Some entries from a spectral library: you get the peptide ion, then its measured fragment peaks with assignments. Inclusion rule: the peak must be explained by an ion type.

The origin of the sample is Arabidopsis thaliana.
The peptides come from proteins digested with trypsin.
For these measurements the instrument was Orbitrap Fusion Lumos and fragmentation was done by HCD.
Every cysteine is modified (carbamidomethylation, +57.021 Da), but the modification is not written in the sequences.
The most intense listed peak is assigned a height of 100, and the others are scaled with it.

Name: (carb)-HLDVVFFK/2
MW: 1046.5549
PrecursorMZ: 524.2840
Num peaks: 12
110.071 35 immonium H
120.081 57 immonium F
129.102 55 y1-H2O
130.086 48 y1-NH3
147.113 100 y1
153.077 30 a1
181.072 37 b1
294.182 37 y2
441.251 24 y3
515.772 56 precursor-NH3++
754.413 37 y6
867.501 34 y7
Probability: 0.90